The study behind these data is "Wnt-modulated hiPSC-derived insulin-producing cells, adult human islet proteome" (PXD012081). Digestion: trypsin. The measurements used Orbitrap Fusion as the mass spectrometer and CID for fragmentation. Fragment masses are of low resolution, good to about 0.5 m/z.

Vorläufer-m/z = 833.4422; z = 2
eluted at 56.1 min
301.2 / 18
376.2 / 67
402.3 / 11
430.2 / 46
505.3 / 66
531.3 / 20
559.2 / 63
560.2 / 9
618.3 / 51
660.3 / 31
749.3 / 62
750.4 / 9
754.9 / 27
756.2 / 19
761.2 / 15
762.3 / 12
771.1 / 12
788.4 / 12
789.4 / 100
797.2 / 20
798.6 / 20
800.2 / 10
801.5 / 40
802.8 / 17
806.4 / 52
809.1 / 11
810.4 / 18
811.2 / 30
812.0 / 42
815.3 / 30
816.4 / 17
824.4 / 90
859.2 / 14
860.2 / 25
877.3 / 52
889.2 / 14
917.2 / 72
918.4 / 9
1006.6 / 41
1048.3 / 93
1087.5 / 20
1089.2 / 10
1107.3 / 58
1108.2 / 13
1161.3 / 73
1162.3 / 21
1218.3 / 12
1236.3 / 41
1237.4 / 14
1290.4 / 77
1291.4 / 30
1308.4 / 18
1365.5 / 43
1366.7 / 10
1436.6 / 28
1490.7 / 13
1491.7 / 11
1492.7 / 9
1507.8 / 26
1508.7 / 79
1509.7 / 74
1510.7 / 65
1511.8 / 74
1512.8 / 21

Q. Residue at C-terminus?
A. Lysine (K).

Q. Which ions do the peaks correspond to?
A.
y(1)	376.2
y(2)	505.3
y(3)	618.3
y(4)	749.3
y(5)	877.3
y(6)	1006.6
y(7)	1107.3
y(8)	1236.3
y(9)	1365.5
b(1)	301.2
b(2)	430.2
b(3)	559.2
b(4)	660.3
b(5)	789.4
b(6)	917.2
b(7)	1048.3
b(8)	1161.3
b(9)	1290.4
a(2)	402.3
a(3)	531.3
a(5)	761.2
p-H2O++	824.4
b(3) iso1	560.2
y(4) iso1	750.4
b(6) iso1	918.4
y(7) iso1	1108.2
b(8) iso1	1162.3
y(8) iso1	1237.4
b(9) iso1	1291.4
y(9) iso1	1366.7

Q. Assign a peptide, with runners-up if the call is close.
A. [TMT6plex]-AEETEQMIEK[TMT6plex]
Match confidence: 99%

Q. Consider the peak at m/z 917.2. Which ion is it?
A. The ion b(6) accounts for m/z 917.2: the first 6 residues (AEETEQ), charge 1+.

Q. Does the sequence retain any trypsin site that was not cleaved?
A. Zero.

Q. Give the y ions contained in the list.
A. y1, y2, y3, y4, y5, y6, y7, y8 and y9.

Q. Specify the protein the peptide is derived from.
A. Synaptic vesicle membrane protein VAT-1 homolog-like (VAT1L, Q9HCJ6), residues 9 to 18.